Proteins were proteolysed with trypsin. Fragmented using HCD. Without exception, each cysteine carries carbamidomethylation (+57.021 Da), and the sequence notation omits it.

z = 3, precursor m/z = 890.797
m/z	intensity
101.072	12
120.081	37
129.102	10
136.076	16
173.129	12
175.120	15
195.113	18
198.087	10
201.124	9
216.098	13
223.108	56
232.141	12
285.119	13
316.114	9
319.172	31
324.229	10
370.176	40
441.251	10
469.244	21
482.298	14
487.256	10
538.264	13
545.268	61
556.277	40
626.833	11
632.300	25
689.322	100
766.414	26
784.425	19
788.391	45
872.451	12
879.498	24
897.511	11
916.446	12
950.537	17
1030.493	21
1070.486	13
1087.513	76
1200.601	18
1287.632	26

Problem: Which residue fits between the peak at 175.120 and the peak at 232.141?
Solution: gap=57.021; residue=glycine (G); residue mass=57.021

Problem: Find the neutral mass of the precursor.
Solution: Result 2669.369 Da; calc: (m/z − 1.00728) × 3.

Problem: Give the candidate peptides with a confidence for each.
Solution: [Acetyl]-TPFVSPLLASQSLSIGNQVGSPESGR
Chance of being right: 0.99

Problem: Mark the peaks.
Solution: 689.32 (y7), 1087.51 (y11), 545.27 (y5), 223.11 (b2-H2O), 788.39 (y8), 556.28 (b5-H2O), 370.18 (b3-H2O), 120.08 (immonium F), 319.17 (y3), 766.41 (b7-H2O), 1287.63 (y13), 632.30 (y6), 879.50 (b8-H2O), 1030.49 (y10), 469.24 (b4-H2O), 784.43 (b7), 1200.60 (y12), 950.54 (b9-H2O), 175.12 (y1), 482.30 (internal PLLAS), 1070.49 (y11-NH3), 216.10 (y4-NH3++), 101.07 (immonium Q), 916.45 (y9), 173.13 (internal SL-CO), 232.14 (y2), 897.51 (b8), 324.23 (internal PLL), 487.26 (b4), 201.12 (internal SL)